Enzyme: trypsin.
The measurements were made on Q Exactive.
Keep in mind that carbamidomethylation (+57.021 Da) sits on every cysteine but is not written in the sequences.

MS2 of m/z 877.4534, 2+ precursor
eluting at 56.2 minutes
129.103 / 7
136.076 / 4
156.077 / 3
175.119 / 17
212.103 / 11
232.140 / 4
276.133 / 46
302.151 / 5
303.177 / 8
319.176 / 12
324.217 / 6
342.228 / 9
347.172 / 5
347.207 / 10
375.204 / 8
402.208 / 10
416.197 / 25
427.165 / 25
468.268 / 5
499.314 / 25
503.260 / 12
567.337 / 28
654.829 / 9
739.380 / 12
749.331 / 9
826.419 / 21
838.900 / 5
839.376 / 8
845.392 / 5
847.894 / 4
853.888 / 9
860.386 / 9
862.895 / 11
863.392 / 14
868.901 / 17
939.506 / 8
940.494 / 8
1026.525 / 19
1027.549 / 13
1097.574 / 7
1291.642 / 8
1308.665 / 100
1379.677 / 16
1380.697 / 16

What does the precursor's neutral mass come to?
It is 1752.892 Da, since (m/z − 1.00728) × 2 gives that value.

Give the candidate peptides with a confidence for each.
GAFVAPNASLSGDVHVGR
Certainty: 0.99

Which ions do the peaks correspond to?
175.119 → y1+
232.140 → y2+
468.268 → y4+
567.337 → y5+
739.380 → y7+
826.419 → y8+
939.506 → y9+
1026.525 → y10+
1097.574 → y11+
1308.665 → y13+
654.829 → y13++
1379.677 → y14+
276.133 → b3+
375.204 → b4+
1291.642 → y13-NH3+
347.207 → a4+
212.103 → internal PN

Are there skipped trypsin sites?
Missed sites: 0.